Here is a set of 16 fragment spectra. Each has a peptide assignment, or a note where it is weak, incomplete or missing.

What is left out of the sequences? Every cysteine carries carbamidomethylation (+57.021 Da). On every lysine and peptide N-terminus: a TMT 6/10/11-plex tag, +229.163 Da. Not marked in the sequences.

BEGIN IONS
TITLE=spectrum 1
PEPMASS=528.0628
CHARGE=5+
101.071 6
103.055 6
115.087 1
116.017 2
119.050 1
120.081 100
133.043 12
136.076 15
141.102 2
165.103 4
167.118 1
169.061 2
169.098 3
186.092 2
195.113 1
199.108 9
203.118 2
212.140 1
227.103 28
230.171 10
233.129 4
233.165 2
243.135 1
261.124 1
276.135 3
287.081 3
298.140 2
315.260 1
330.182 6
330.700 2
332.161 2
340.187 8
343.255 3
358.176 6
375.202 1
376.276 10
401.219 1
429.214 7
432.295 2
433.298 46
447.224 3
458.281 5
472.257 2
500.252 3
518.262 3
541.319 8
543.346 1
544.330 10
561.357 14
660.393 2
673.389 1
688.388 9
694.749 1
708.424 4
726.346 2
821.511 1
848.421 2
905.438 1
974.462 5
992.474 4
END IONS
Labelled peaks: 376.276 = y1 +K | 433.298 = y2 +G | 561.357 = y3 +Q | 708.424 = y4 +F | 821.511 = y5 +L | 343.255 = b1 +L | 458.281 = b2 +D | 543.346 = y3-H2O | 544.330 = y3-NH3 | 541.319 = b3-H3PO4 | 688.388 = b4-H3PO4 | 848.421 = b5-H3PO4 | 905.438 = b6-H3PO4 | 992.474 = b7-H3PO4 | 315.260 = a1 | 141.102 = int. AP-CO | 167.118 = int. PP-CO | 169.098 = int. AP | 195.113 = int. PP | 199.108 = int. PE-CO | 227.103 = int. PE | 233.129 = int. PY-CO | 243.135 = int. EL | 261.124 = int. PY | 276.135 = int. FQ | 298.140 = int. APE | 332.161 = int. PYA | 340.187 = int. PEL | 358.176 = int. PPY | 429.214 = int. PPYA | 500.252 = int. PPYAA | 518.262 = int. ELFQ | 101.071 = immonium Q | 120.081 = immonium F | 133.043 = immonium C(cam) | 136.076 = immonium Y | 230.171 = tag ion
Proposed peptide: LDT[Phospho]FCGSPPYAAPELFQGK
Estimated probability: 90%
Could also be: LDTFCGS[Phospho]PPYAAPELFQGK (10%)

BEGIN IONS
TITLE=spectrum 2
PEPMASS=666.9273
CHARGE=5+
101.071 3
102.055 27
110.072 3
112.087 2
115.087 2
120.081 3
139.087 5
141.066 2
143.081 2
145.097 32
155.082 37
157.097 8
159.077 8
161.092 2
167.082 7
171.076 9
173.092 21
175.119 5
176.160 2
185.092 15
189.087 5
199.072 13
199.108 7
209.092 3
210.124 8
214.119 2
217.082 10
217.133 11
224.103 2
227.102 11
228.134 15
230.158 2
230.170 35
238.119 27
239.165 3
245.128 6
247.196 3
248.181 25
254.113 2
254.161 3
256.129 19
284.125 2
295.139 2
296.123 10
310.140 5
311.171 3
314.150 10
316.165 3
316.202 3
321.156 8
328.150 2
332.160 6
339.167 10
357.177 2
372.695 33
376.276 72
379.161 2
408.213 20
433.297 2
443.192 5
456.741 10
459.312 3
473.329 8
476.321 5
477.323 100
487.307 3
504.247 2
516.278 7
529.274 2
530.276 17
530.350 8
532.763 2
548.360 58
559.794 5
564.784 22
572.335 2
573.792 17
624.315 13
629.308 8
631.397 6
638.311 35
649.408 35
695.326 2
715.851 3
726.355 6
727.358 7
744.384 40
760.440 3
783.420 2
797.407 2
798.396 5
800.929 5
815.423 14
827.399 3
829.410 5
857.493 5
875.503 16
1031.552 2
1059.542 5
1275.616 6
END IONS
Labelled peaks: nothing assigned
Proposed peptide: no reliable match

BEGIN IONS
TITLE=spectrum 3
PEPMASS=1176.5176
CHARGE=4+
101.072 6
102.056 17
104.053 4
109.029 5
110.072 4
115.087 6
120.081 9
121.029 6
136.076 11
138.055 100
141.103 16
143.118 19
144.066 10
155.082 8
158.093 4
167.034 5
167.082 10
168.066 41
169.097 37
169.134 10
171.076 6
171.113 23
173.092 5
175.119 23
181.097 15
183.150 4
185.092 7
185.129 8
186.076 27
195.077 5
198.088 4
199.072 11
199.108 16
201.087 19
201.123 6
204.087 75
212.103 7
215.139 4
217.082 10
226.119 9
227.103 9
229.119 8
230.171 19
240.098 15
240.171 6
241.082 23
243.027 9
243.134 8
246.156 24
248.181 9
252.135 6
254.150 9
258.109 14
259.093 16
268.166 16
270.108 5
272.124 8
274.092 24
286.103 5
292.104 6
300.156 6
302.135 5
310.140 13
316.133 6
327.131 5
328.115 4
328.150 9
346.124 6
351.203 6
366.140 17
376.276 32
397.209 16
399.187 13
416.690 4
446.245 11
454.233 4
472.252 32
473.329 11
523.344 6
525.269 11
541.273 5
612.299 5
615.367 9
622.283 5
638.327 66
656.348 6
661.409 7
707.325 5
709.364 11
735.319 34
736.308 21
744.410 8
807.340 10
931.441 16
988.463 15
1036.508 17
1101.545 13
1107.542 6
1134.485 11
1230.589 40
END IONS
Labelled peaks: nothing assigned
Proposed peptide: no reliable match

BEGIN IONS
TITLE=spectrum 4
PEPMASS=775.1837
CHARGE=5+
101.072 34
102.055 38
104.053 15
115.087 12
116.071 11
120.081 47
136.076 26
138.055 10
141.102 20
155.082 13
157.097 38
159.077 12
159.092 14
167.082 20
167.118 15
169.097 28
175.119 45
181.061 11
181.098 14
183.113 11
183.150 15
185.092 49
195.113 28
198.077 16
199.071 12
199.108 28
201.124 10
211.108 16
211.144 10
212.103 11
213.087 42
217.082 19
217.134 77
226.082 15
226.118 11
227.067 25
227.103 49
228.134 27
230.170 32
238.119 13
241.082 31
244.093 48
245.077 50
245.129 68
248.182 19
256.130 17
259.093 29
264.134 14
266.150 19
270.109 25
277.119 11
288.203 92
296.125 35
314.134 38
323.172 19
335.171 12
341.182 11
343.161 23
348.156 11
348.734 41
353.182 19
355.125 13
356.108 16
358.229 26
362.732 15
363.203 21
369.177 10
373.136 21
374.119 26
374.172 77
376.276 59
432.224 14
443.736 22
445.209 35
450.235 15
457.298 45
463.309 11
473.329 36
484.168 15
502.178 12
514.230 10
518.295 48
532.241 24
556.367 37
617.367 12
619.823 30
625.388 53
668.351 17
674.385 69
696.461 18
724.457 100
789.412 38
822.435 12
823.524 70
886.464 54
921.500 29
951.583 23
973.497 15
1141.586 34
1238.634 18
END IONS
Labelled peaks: 175.119 = y1 +R | 288.203 = y2 +I | 518.295 = y4 +TE | 617.367 = y5 +V | 674.385 = y6 +G | 789.412 = y7 +D | 886.464 = y8 +P | 443.736 = y8++ | 973.497 = y9 +S | 1141.586 = y11 +PA | 1238.634 = y12 +P | 619.823 = y12++ | 668.351 = y13++ +P | 358.229 = b1 +Q | 457.298 = b2 +V | 556.367 = b3 +V | 822.435 = b5 +S[Phospho]V | 921.500 = b6 +V | 625.388 = b4-H3PO4 | 724.457 = b5-H3PO4 | 823.524 = b6-H3PO4 | 951.583 = b7-H3PO4 | 238.119 = int. ASP-H2O | 256.130 = int. ASP | 266.150 = int. PPA | 270.109 = int. PDG | 296.125 = int. SPE-H2O | 314.134 = int. SPE | 343.161 = int. VQD | 348.156 = int. FEA | 353.182 = int. PPAS | 355.125 = int. QDE-H2O | 356.108 = int. DEE-H2O | 363.203 = int. PPPA | 369.177 = int. PDGV | 373.136 = int. QDE | 374.119 = int. DEE | 374.172 = int. PFE | 445.209 = int. PFEA | 450.235 = int. PPPAS | 502.178 = int. QDEE | 532.241 = int. PFEAS | 101.072 = immonium Q | 102.055 = immonium E | 120.081 = immonium F | 230.170 = tag ion
Proposed peptide: QVVS[Phospho]VVQDEEVGLPFEASPESPPPASPDGVTEIR as its M+1 isotope
Estimated probability: 99%

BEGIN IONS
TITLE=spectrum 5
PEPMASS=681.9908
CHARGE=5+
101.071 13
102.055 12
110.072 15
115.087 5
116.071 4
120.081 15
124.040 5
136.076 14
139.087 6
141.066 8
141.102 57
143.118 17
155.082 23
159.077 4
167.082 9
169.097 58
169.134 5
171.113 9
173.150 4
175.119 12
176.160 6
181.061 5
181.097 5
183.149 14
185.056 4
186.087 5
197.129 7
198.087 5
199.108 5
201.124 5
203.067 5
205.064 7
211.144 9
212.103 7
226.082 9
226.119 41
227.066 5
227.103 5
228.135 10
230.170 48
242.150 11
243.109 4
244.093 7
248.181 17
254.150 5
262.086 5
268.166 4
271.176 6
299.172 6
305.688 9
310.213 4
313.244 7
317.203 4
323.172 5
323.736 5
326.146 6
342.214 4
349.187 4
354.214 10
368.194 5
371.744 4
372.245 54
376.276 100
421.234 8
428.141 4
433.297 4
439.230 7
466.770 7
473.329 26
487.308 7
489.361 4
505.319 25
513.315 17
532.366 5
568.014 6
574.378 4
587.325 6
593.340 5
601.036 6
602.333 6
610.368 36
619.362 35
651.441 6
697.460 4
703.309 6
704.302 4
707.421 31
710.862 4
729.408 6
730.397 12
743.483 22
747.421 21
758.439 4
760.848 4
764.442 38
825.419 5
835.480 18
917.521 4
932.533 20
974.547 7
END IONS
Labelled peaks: nothing assigned
Proposed peptide: no confident match

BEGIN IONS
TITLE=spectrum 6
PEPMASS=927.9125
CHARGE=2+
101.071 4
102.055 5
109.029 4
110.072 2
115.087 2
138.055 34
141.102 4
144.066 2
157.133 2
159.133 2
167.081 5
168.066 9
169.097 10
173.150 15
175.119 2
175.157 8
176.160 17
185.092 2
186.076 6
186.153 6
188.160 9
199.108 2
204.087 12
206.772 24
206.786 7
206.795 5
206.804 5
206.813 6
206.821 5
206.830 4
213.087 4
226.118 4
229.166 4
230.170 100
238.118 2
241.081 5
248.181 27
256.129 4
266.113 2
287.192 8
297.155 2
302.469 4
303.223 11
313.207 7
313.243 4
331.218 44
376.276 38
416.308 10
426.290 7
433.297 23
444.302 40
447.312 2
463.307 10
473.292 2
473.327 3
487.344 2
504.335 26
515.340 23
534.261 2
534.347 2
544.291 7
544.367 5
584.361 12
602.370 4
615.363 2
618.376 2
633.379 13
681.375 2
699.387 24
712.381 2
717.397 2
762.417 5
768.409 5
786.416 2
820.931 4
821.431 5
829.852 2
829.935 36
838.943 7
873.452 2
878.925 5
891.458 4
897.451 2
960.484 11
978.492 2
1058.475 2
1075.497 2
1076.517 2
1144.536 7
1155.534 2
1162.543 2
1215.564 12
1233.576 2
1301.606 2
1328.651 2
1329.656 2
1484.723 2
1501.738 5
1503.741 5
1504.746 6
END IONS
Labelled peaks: 376.276 = y1 +K | 433.297 = y2 +G | 504.335 = y3 +A | 633.379 = y4 +E | 762.417 = y5 +E | 891.458 = y6 +E | 331.218 = b1 +T | 444.302 = b2 +I | 515.340 = b3 +A | 615.363 = y4-H2O | 873.452 = y6-H2O | 960.484 = y7-H3PO4 | 426.290 = b2-H2O | 584.361 = b4-H3PO4 | 699.387 = b5-H3PO4 | 303.223 = a1 | 416.308 = a2 | 487.344 = a3 | 878.925 = precursor-H3PO4++ | 102.055 = immonium E | 230.170 = tag ion
Proposed peptide: TIAS[Phospho]DS[Phospho]EEEAGK
Estimated probability: 99%

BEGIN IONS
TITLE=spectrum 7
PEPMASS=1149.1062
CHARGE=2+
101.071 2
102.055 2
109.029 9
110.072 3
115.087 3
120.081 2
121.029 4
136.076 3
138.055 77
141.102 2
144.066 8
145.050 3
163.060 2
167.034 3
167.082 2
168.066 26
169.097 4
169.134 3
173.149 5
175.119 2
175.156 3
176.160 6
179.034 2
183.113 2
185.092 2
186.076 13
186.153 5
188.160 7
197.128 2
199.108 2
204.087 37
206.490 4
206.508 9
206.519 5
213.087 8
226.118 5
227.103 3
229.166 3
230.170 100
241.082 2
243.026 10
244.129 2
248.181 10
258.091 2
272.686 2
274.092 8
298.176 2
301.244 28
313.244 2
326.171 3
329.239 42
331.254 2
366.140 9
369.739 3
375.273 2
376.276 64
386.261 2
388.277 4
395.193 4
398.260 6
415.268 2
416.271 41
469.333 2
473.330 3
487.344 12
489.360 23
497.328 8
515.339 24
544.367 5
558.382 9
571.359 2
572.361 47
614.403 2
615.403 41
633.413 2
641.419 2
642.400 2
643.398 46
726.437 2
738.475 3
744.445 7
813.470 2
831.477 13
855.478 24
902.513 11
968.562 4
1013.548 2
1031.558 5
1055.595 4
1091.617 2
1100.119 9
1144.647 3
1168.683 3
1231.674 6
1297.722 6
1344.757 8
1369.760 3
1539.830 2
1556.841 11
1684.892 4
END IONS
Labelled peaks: 376.276 = y1 +K | 489.360 = y2 +I | 329.239 = b1 +V | 416.271 = b2 +S | 515.339 = b3 +V | 572.361 = b4 +G | 643.398 = b5 +A | 855.478 = b7 +PD | 968.562 = b8 +L | 1055.595 = b9 +S | 1168.683 = b10 +L | 1297.722 = b11 +E | 558.382 = y3-H3PO4 | 615.403 = y4-H3PO4 | 744.445 = y5-H3PO4 | 831.477 = y6-H3PO4 | 902.513 = y7-H3PO4 | 1031.558 = y8-H3PO4 | 1144.647 = y9-H3PO4 | 1231.674 = y10-H3PO4 | 1344.757 = y11-H3PO4 | 1556.841 = y13-H3PO4 | 1684.892 = y15-H3PO4 | 398.260 = b2-H2O | 497.328 = b3-H2O | 301.244 = a1 | 388.277 = a2 | 487.344 = a3 | 544.367 = a4 | 1100.119 = precursor-H3PO4++ | 141.102 = int. AP-CO | 169.097 = int. AP | 185.092 = int. PD-CO | 213.087 = int. PD | 226.118 = int. GAP | 244.129 = int. SVG | 326.171 = int. PDL | 102.055 = immonium E | 230.170 = tag ion
Proposed peptide: VSVGAPDLSLEASEGS[Phospho]IK
Estimated probability: 95%

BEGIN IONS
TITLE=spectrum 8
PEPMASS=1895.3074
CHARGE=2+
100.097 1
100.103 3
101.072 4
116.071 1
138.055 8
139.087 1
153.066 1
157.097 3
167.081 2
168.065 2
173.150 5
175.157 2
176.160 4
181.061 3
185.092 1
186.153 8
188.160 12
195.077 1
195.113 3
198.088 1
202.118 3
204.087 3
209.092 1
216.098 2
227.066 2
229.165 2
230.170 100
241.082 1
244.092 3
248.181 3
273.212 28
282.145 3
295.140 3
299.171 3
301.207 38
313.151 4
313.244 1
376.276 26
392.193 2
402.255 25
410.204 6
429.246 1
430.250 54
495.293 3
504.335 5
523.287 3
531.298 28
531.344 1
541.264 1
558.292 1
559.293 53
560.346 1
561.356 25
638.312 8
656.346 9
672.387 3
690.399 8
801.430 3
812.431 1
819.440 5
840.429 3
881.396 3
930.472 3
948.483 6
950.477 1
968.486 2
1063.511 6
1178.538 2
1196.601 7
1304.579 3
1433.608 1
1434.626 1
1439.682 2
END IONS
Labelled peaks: nothing assigned
Proposed peptide: no peptide assigned

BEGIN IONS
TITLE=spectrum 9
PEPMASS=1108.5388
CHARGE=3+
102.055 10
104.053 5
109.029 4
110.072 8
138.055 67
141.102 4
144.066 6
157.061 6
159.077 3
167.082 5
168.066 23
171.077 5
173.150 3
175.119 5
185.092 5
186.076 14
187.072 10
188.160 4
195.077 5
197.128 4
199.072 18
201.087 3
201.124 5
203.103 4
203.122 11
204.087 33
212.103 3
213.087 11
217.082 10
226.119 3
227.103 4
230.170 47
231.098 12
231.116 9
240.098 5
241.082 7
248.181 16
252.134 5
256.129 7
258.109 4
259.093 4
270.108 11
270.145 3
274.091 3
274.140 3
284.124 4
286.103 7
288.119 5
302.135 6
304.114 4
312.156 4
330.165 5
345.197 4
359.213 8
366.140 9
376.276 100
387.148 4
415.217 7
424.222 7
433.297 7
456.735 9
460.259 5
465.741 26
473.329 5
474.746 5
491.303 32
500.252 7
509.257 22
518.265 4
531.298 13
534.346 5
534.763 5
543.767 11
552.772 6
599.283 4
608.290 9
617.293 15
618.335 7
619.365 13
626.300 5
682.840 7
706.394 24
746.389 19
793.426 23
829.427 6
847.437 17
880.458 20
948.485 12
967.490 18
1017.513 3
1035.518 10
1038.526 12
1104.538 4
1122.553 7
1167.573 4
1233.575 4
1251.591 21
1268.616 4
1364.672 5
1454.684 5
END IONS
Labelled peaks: 376.276 = y1 +K | 491.303 = y2 +D | 619.365 = y3 +Q | 706.394 = y4 +S | 793.426 = y5 +S | 880.458 = y6 +S | 967.490 = y7 +S | 1038.526 = y8 +A | 1167.573 = y9 +E | 1268.616 = y10 +T | 1454.684 = y12 +GE | 359.213 = b1 +E | 460.259 = b2 +T | 531.298 = b3 +A | 618.335 = b4 +S | 746.389 = b5 +Q | 847.437 = b6 +T | 948.485 = b7 +T | 1035.518 = b8 +S | 1122.553 = b9 +S | 1251.591 = b10 +E | 1364.672 = b11 +I | 626.300 = y10-NH3++ | 829.427 = b6-H2O | 1017.513 = b8-H2O | 1104.538 = b9-H2O | 1233.575 = b10-H2O | 256.129 = int. SSV-H2O | 270.108 = int. GET-H2O | 274.140 = int. SSV | 284.124 = int. TEA-H2O | 286.103 = int. SSE-H2O | 288.119 = int. GET | 302.135 = int. TEA | 304.114 = int. SSE | 312.156 = int. SEI-H2O | 330.165 = int. SEI | 102.055 = immonium E | 104.053 = immonium M | 230.170 = tag ion
Proposed peptide: ETASQTTSSEISSVMVGETEASSSSQDK as its M+2 isotope
Estimated probability: 99%

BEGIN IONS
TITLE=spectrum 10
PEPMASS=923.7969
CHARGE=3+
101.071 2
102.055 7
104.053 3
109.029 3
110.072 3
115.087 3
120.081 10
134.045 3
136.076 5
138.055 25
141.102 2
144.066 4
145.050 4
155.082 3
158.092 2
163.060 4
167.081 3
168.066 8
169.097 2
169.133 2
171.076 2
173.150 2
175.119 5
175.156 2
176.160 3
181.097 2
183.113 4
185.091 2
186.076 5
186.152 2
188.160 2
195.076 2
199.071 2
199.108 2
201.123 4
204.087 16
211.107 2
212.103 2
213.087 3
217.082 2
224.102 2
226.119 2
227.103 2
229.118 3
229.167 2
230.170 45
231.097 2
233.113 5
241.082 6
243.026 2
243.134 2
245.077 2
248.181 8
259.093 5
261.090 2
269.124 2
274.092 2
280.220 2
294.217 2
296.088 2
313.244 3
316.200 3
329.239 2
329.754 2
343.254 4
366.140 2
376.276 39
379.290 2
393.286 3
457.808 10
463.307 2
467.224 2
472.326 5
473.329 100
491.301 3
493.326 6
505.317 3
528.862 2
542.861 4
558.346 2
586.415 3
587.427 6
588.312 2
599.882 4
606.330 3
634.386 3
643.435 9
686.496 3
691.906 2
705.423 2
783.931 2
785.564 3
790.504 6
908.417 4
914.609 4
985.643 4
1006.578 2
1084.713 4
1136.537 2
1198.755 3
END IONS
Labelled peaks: nothing assigned
Proposed peptide: no confident match

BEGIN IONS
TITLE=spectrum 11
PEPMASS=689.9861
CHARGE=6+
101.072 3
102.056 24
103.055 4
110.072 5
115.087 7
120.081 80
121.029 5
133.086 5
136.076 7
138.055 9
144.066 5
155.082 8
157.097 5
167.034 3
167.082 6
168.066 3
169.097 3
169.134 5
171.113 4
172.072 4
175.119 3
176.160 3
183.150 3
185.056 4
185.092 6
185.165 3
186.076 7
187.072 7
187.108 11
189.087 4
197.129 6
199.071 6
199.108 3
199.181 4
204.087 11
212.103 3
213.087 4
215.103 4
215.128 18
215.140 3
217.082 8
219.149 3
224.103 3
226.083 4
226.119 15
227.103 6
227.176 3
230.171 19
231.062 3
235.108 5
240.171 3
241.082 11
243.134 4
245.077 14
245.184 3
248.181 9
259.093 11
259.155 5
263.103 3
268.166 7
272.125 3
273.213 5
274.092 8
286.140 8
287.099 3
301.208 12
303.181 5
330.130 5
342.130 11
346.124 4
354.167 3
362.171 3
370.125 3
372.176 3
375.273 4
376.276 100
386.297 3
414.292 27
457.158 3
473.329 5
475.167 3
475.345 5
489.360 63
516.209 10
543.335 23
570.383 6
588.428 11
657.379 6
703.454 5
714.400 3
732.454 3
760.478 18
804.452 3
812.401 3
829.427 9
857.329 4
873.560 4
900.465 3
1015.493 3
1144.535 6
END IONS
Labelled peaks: nothing assigned
Proposed peptide: no confident match

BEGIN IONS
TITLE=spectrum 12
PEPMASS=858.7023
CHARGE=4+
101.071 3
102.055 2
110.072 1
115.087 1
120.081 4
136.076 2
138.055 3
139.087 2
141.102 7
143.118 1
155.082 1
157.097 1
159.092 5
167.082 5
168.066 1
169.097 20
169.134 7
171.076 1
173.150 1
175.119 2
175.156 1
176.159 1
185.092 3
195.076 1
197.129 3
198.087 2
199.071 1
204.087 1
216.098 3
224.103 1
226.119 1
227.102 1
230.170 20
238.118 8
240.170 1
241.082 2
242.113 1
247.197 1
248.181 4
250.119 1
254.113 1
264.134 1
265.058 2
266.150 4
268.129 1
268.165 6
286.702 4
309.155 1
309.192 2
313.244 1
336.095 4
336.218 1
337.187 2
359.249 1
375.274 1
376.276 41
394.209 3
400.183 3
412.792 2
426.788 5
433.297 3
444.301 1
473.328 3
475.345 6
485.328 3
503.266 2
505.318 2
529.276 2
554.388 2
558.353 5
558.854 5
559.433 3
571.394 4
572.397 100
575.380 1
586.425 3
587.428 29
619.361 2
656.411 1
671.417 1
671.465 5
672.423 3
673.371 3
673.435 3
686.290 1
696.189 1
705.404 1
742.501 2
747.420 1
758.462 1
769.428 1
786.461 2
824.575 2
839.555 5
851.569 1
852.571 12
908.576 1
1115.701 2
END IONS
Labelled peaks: nothing assigned
Proposed peptide: unknown

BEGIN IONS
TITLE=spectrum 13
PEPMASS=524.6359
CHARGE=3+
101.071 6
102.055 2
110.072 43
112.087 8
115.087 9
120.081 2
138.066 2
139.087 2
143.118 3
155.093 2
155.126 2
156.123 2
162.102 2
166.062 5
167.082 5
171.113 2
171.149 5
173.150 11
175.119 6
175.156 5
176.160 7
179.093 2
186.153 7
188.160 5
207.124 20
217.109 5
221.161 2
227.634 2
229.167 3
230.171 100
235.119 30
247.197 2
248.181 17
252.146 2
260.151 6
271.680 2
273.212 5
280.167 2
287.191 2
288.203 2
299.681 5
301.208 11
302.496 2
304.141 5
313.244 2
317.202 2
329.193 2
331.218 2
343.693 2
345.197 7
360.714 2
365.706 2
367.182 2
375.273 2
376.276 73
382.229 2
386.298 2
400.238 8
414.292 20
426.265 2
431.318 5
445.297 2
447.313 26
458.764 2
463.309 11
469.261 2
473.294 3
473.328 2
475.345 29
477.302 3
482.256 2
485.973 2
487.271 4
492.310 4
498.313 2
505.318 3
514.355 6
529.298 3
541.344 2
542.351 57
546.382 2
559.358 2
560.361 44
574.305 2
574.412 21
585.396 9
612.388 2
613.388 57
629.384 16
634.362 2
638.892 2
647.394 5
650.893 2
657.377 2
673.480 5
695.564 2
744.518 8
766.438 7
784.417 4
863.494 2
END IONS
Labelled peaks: 376.276 = y1 +K | 475.345 = y2 +V | 574.412 = y3 +V | 673.480 = y4 +V | 744.518 = y5 +A | 331.218 = b1 +T | 400.238 = b2-H3PO4 | 487.271 = b3-H3PO4 | 574.305 = b4-H3PO4 | 365.706 = b5-H3PO4++ | 112.087 = immonium R-NH3 | 230.171 = tag ion
Proposed peptide: TS[Phospho]SSRAVVVK
Estimated probability: 70%
Could also be: TSS[Phospho]SRAVVVK (15%); TSSS[Phospho]RAVVVK (10%); T[Phospho]SSSRAVVVK (5%)

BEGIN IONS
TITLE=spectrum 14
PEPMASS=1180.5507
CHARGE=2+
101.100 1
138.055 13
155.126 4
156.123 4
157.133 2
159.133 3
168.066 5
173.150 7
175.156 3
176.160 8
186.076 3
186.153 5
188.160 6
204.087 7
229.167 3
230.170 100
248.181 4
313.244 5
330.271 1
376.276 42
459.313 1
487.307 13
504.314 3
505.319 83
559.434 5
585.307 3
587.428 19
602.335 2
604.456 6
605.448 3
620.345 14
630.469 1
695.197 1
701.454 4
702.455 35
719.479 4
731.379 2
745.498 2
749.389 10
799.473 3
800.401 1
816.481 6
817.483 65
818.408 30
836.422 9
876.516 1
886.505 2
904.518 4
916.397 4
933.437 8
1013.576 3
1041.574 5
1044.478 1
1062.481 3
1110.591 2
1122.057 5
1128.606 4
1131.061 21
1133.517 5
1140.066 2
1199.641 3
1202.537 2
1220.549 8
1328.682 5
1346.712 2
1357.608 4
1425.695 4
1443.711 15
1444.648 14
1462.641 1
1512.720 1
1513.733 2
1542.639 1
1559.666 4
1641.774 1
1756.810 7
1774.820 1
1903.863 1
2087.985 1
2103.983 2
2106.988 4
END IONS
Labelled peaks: 376.276 = y1 +K | 505.319 = y2 +E | 620.345 = y3 +D | 749.389 = y4 +E | 587.428 = b1 +K | 702.455 = b2 +D | 817.483 = b3 +D | 904.518 = b4 +S | 1041.574 = b5 +H | 1128.606 = b6 +S | 1199.641 = b7 +A | 1328.682 = b8 +E | 1443.711 = b9 +D | 487.307 = y2-H2O | 602.335 = y3-H2O | 731.379 = y4-H2O | 818.408 = y5-H3PO4 | 933.437 = y6-H3PO4 | 1062.481 = y7-H3PO4 | 1133.517 = y8-H3PO4 | 1220.549 = y9-H3PO4 | 1357.608 = y10-H3PO4 | 1444.648 = y11-H3PO4 | 1559.666 = y12-H3PO4 | 799.473 = b3-H2O | 886.505 = b4-H2O | 1110.591 = b6-H2O | 1425.695 = b9-H2O | 1641.774 = b11-H3PO4 | 1756.810 = b12-H3PO4 | 559.434 = a1 | 876.516 = a4 | 1013.576 = a5 | 1131.061 = precursor-H3PO4++ | 230.170 = tag ion
Proposed peptide: KDDSHSAEDS[Phospho]EDEK as its M+1 isotope
Estimated probability: 99%

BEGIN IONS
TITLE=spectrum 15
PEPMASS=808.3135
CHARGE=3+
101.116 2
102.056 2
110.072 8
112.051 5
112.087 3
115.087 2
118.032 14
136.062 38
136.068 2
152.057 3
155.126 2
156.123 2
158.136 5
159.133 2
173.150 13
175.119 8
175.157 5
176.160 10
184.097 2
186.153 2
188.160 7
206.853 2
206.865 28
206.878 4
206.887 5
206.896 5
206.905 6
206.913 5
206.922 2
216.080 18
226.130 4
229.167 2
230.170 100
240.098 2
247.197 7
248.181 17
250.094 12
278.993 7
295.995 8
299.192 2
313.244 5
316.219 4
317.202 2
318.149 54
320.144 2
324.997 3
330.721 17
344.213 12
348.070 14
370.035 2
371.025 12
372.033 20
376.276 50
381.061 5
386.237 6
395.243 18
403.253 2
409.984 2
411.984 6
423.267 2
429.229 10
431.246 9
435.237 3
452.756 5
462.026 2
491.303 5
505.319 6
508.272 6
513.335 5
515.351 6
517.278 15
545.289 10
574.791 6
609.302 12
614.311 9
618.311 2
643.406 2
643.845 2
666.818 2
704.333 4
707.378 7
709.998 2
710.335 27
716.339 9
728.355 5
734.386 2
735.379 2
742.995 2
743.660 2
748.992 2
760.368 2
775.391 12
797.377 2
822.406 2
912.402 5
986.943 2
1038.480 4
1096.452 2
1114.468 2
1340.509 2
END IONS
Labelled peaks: 376.276 = y1 +K | 330.721 = y3++ +QR | 395.243 = y4++ +E | 452.756 = y5++ +D | 517.278 = y6++ +E | 574.791 = y7++ +D | 344.213 = b1 +N | 431.246 = b2 +S | 545.289 = b3 +N | 515.351 = y2-NH3 | 643.406 = y3-NH3 | 386.237 = y4-H2O++ | 508.272 = y6-H2O++ | 609.302 = y8-H3PO4++ | 666.818 = y9-H3PO4++ | 614.311 = b4-H3PO4 | 728.355 = b5-H3PO4 | 316.219 = a1 | 403.253 = a2 | 102.056 = immonium E | 112.087 = immonium R-NH3 | 230.170 = tag ion
Proposed peptide: NSNS[Phospho]NS[Phospho]DS[Phospho]DEDEQRK
Estimated probability: 98%

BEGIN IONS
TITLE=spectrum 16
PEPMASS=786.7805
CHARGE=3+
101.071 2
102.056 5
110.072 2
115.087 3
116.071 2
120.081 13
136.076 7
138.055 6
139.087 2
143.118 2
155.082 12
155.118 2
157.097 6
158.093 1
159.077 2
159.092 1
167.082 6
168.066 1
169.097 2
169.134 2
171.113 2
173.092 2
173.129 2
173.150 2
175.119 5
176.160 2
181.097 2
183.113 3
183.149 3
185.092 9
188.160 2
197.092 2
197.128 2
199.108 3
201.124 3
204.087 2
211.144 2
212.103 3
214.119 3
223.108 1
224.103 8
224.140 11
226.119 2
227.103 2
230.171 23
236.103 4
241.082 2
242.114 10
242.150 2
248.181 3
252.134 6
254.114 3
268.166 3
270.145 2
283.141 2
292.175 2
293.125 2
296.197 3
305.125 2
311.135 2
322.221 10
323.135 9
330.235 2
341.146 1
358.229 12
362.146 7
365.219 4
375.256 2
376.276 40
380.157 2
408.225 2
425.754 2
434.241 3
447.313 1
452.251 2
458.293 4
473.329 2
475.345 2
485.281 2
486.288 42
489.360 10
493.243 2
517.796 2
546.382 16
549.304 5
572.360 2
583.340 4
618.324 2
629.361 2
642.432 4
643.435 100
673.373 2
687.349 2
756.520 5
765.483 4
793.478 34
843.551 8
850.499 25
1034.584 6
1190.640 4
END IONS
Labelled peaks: nothing assigned
Proposed peptide: unassigned

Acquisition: Sample source (organism): Homo sapiens. The experiment used Q Exactive as its mass spectrometer.